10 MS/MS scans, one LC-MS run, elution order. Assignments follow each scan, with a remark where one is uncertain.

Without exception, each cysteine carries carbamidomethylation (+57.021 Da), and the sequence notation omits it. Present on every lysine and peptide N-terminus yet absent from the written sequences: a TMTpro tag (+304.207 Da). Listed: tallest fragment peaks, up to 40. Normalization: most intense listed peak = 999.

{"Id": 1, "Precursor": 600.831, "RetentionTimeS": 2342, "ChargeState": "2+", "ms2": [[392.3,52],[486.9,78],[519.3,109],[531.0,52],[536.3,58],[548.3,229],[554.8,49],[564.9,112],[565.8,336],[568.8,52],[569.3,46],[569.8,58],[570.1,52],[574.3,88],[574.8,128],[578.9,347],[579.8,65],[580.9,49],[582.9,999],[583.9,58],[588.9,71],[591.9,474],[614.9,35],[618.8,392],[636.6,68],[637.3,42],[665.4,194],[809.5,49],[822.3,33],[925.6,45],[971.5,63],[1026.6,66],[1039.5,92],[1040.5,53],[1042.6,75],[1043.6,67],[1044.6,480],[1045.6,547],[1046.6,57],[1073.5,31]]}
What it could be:
1. STATPYTR (confidence 90%)
Molecular formula: C46[13C]7H86N12[15N]2O17
Monoisotopic mass: 1199.6471 Da
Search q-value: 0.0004
Protein: Teneurin-like YD-shell domain-containing protein (KY5_6072, A0A291QH01)
Fragment matches: b1 392.3, y4-NH3 519.3, parent-H2O^2+ 591.9, b4 665.4, y7 809.5, b6 925.6, b7 1026.6

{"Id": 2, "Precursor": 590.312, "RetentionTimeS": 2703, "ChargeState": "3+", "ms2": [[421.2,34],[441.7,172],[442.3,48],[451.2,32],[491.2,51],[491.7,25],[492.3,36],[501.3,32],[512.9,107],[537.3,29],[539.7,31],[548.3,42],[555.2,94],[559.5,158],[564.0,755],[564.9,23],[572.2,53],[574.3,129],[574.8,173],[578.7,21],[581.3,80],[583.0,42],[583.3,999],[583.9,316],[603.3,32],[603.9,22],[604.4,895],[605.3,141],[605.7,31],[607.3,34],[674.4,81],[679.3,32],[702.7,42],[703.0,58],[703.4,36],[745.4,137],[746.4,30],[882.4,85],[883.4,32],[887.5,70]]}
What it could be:
1. LADPSVHADQANAR (confidence 90%)
Molecular formula: C68[13C]7H122N22[15N]2O25
Monoisotopic mass: 1767.9188 Da
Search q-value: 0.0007
Protein: Peptide chain release factor 1 (prfA, A0A291QG51)
Fragment matches: y8^2+ 441.7, b7^2+ 512.9, b8^2+ 548.3, y5 559.5, y11-H2O^2+ 574.3, y11^2+ 583.3, b3 604.4, b3 iso1 605.3, y6 674.4, y7 745.4, y7 iso1 746.4, y8 882.4, y8 iso1 883.4, b6 887.5

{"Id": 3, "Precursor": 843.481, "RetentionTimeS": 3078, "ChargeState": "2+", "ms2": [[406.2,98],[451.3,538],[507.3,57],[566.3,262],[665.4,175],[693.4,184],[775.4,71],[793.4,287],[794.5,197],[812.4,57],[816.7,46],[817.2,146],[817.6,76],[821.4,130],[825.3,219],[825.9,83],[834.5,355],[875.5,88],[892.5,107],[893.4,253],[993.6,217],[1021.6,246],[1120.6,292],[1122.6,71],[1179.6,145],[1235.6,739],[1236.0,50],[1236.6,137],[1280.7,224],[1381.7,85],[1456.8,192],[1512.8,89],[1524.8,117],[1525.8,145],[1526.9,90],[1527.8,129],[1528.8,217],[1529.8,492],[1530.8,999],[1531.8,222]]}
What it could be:
1. TTGETVQVDK (confidence 99%)
Molecular formula: C60[13C]14H126N14[15N]4O25
Monoisotopic mass: 1684.9493 Da
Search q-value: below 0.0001
Protein: Uncharacterized protein (KY5_5699, A0A291QGR9)
Fragment matches: b1 406.2, y1 451.3, b2 507.3, y2 566.3, y3 665.4, b4 693.4, y4-H2O 775.4, y4 793.4, parent-H2O^2+ 834.5, b6-H2O or y5-NH3 875.5, y5 892.5, b6 893.4, y6 993.6, b7 1021.6, b8 1120.6, y7 1122.6, y8 1179.6, b9 1235.6, y9 1280.7

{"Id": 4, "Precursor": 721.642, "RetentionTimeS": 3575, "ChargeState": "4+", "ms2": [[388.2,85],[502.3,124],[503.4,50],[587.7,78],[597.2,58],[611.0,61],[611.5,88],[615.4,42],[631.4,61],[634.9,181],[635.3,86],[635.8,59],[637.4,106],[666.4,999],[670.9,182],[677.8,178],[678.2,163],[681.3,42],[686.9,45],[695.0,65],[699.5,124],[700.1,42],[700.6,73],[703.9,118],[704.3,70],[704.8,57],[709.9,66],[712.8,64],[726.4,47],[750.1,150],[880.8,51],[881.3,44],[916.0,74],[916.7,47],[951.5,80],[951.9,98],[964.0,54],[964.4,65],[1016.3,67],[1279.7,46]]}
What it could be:
1. DAPVEDAKPVEAAEESKDA (confidence 90%)
Molecular formula: C106[13C]21H206N24[15N]6O44
Monoisotopic mass: 2882.5331 Da
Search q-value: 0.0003
Protein: Large ribosomal subunit protein bL17 (rplQ, A0A291QDQ5)
Fragment matches: y3 637.4, b11^2+ 880.8, b12^2+ 916.0, b13^2+ 951.9, b14^2+ 1016.3

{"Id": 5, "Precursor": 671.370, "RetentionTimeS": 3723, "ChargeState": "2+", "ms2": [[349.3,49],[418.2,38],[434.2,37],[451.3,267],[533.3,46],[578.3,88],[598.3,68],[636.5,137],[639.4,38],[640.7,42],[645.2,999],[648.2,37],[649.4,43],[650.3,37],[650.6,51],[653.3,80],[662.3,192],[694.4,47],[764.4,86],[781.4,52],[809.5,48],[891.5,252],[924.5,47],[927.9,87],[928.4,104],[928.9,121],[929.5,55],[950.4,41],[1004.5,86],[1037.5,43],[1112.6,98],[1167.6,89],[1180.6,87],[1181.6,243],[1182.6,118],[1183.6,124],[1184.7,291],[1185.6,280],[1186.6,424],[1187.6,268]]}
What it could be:
1. SGEALELYR (confidence 99%)
Molecular formula: C53[13C]7H97N13[15N]2O19
Monoisotopic mass: 1340.7261 Da
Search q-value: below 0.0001
Protein: non-specific serine/threonine protein kinase (KY5_7659, A0A291QMD1)
Fragment matches: y3-NH3 434.2, y3 451.3, b3 578.3, b4 649.4, parent-H2O^2+ 662.3, y6 764.4, b6 891.5, y8 950.4, b7 1004.5, b8 1167.6

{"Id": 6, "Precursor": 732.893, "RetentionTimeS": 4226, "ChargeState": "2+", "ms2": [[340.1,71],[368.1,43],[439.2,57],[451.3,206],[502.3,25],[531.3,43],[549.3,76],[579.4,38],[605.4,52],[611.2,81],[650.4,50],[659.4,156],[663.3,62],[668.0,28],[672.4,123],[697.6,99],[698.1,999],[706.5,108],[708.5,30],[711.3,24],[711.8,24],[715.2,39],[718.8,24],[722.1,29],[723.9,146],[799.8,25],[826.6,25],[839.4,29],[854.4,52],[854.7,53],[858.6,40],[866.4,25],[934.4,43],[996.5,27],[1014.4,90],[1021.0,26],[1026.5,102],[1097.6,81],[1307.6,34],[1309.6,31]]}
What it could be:
1. WTLNDVAGER (confidence 60%)
Fragment matches: y5 531.3, parent-H2O^2+ 723.9, b5 934.4

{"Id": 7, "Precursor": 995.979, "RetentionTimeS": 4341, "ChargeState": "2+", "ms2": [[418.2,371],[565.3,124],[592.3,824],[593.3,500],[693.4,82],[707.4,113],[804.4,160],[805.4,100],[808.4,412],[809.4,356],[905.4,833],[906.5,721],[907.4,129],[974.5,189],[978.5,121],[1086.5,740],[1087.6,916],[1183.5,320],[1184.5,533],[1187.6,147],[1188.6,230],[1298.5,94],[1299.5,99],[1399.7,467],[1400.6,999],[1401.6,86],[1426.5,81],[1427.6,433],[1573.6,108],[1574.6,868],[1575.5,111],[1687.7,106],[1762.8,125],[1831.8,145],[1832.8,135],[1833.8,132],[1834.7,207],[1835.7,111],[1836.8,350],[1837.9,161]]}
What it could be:
1. IFGADYDTPDGTCVR (confidence 99%)
Molecular formula: C80[13C]7H132N20[15N]2O29S
Monoisotopic mass: 1989.9427 Da
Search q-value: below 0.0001
Protein: UDP-glucose 4-epimerase (KY5_3152, A0A291Q8P1)
Fragment matches: b1 418.2, b2 565.3, y5 592.3, b4 693.4, y6 707.4, y7 804.4, y7 iso1 805.4, b5 808.4, y8 905.4, b7 1086.5, y10 1183.5, b8 1187.6, y11 1298.5, b10 1399.7, y13 1426.5, y14 1573.6

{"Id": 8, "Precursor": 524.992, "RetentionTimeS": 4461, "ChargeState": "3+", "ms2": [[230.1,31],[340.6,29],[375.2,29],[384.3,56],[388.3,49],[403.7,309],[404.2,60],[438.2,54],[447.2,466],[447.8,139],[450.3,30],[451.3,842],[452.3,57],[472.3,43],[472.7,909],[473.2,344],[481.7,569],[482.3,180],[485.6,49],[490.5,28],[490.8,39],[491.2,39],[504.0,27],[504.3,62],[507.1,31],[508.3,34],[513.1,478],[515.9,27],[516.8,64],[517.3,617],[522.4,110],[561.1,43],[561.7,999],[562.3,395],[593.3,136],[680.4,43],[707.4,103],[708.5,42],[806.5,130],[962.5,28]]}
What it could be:
1. VFGVVSSAAK (confidence 99%)
Molecular formula: C60[13C]14H123N13[15N]4O19
Monoisotopic mass: 1571.9532 Da
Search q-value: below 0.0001
Protein: Quinone oxidoreductase (KY5_4594c, A0A291QDC8)
Fragment matches: y5-H2O^2+ 375.2, y5^2+ 384.3, b5^2+ 403.7, b1 404.2, b6^2+ 447.2, y1 451.3, y1 iso1 452.3, b7-H2O^2+ 481.7, b7^2+ 490.8, y2-H2O 504.3, b8-H2O^2+ 517.3, y2 522.4, b9^2+ 561.7, y3 593.3, y4 680.4, b4 707.4, b4 iso1 708.5, b5 806.5, b7-H2O 962.5

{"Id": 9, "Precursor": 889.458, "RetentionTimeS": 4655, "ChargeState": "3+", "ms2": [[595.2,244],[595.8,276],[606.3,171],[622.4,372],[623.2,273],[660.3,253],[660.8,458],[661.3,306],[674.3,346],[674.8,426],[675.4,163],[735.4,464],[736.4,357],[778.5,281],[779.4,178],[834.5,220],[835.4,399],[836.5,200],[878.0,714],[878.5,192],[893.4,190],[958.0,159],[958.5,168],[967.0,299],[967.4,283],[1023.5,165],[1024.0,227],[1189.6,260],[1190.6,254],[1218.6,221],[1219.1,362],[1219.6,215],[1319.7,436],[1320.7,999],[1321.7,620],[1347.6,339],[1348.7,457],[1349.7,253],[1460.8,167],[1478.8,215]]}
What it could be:
1. ETATAGGPAEGTPSTSLVLDQFGR (confidence 90%)
Molecular formula: C108[13C]7H185N29[15N]2O41
Monoisotopic mass: 2665.3520 Da
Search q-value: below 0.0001
Protein: ATP-dependent Clp protease, ATP-binding subunit ClpC (KY5_4488, A0A291QDC0)
Fragment matches: b3 606.3, y5 622.4, y12^2+ 660.8, b12^2+ 674.8, y6 735.4, b5 778.5, b5 iso1 779.4, y7 834.5, b6 835.4, b6 iso1 836.5, b18-H2O^2+ or b18-NH3^2+ 958.0, b18^2+ 967.0, b19^2+ 1023.5, b10 1189.6, a11 or b22^2+ 1218.6, y12 1319.7, b12 1347.6, y14-NH3 1460.8

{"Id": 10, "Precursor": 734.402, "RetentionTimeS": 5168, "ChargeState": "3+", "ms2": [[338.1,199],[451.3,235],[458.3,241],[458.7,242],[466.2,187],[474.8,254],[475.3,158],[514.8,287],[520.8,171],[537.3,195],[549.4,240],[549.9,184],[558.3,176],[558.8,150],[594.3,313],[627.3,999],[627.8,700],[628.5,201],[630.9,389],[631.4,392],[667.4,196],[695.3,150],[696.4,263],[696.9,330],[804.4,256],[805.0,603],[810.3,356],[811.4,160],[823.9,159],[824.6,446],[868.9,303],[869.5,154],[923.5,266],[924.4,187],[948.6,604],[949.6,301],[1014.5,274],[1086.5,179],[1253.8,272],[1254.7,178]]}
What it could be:
1. AVAAQLGLSYLDTGAQYR (confidence 90%)
Molecular formula: C92[13C]7H158N24[15N]2O30
Monoisotopic mass: 2200.1813 Da
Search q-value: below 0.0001
Protein: Cytidylate kinase (cmk, A0A291Q5A8)
Fragment matches: y2 338.1, b7^2+ or b2-NH3 458.3, y3 466.2, b2 475.3, y4 537.3, b9-H2O^2+ 549.4, b9^2+ 558.3, y5 594.3, b10-H2O^2+ 630.9, y6 695.3, b11^2+ 696.9, b13^2+ 804.4, y7 810.3, y7 iso1 811.4, b14-H2O^2+ 823.9, b15^2+ 868.9, y8 or b16-H2O^2+ 923.5, b17^2+ 1014.5, y9 1086.5

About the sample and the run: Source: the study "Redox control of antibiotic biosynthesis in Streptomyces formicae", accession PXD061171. This one is from Streptomyces formicae. Experimental condition: material: whole-cell biomass; medium: SFM agar; time: 5 days growth. The digesting enzyme was trypsin. Acquisition details: instrument Orbitrap Eclipse, fragmentation CID. The fragment scans are low resolution (about ±0.5 m/z).